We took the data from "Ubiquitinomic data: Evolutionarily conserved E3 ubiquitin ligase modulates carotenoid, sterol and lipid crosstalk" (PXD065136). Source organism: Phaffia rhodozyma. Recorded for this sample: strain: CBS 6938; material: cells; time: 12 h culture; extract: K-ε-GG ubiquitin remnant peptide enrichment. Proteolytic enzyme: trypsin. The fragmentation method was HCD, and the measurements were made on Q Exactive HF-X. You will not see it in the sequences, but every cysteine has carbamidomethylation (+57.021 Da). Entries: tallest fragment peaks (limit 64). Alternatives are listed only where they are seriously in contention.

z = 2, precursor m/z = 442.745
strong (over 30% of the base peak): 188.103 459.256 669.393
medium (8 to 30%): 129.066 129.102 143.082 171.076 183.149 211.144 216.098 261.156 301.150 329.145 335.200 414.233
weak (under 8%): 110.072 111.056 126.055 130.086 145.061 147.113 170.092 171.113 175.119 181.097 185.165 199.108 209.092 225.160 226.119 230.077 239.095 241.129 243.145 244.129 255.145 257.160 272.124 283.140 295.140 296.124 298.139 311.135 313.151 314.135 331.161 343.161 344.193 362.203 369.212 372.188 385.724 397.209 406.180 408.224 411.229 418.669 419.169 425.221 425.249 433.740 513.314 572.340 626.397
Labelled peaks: 147.113 = y1, 261.156 = y2, 362.203 = y3, 459.256 = y4, 572.340 = y5, 669.393 = y6, 335.200 = y6 2+, 385.724 = y7 2+, 216.098 = b2, 313.151 = b3, 129.102 = y1-H2O, 130.086 = y1-NH3, 243.145 = y2-H2O, 244.129 = y2-NH3, 344.193 = y3-H2O, 295.140 = b3-H2O, 296.124 = b3-NH3, 408.224 = b4-H2O, 188.103 = a2, 433.740 = prec-H2O 2+, 171.113 = int TP-CO, 181.097 = int TP-H2O, 183.149 = int PI-CO, 199.108 = int TP, 211.144 = int PI
What it could be:
#1 NTPIPTNK | 0.99
Chemical formula: C38H65N11O13 | Theoretical neutral mass: 883.4763 Da | Bonds covered: 7 of 7 | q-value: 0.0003 | Protein: non-chaperonin molecular chaperone ATPase (A0A0F7ST05) | Residues: 421-428 | Organism: Phaffia rhodozyma | Neutral mass: 883.475 Da | Order taken from the database: none